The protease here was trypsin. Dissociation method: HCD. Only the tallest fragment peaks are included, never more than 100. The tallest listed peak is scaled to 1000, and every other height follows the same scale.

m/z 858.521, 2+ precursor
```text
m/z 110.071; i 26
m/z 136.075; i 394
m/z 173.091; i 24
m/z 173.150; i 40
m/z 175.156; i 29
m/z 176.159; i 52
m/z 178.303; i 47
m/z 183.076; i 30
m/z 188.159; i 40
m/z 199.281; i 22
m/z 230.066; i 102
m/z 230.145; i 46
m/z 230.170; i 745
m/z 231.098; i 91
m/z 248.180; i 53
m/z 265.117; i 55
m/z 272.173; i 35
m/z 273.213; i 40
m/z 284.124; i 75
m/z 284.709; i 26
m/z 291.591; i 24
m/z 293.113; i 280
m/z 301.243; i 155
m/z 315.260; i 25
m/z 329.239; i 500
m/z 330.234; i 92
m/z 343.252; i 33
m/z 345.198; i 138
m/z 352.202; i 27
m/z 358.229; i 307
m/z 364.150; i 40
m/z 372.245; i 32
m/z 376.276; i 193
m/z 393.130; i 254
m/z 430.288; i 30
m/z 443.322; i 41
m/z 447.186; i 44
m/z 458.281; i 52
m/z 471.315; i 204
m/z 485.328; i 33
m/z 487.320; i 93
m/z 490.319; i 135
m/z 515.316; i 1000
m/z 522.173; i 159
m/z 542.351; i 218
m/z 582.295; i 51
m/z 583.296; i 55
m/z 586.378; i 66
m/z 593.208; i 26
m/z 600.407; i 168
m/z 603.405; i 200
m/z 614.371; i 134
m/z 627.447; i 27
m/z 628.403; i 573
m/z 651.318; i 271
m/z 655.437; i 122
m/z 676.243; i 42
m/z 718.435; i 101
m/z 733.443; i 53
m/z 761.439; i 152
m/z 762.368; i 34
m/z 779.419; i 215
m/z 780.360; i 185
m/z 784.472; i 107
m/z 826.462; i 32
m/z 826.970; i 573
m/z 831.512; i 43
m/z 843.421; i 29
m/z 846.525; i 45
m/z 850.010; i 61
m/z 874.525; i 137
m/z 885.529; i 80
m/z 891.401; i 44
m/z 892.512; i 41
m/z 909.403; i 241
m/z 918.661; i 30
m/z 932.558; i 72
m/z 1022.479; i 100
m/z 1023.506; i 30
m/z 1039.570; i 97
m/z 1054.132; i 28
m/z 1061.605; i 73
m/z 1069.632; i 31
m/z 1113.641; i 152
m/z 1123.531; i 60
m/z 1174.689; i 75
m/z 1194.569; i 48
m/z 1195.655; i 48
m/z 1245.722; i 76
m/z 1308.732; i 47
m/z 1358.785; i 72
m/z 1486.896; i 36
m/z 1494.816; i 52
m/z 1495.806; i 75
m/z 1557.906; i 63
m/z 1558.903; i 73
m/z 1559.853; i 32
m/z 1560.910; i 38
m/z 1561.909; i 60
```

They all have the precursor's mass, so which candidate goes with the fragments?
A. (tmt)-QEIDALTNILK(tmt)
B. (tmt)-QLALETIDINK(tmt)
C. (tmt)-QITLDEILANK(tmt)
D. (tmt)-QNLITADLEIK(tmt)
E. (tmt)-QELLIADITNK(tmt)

B ((tmt)-QLALETIDINK(tmt)). In terms of matched b and y ions, the counts are 3 for A, 17 for B, 6 for C, 4 for D and 4 for E.

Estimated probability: 0.99
Fragment matches:
- 230.170: cleaved tag
- 330.234: a1
- 358.229: b1
- 376.276: y1
- 443.322: a2
- 471.315: b2
- 490.319: y2
- 542.351: b3
- 586.378: y3-NH3
- 603.405: y3
- 614.371: y9-H2O 2+
- 655.437: b4
- 718.435: y4
- 784.472: b5
- 831.512: y5
- 850.010: precursor-NH3 2+
- 885.529: b6
- 932.558: y6
- 1061.605: y7
- 1113.641: b8
- 1174.689: y8
- 1245.722: y9
- 1358.785: y10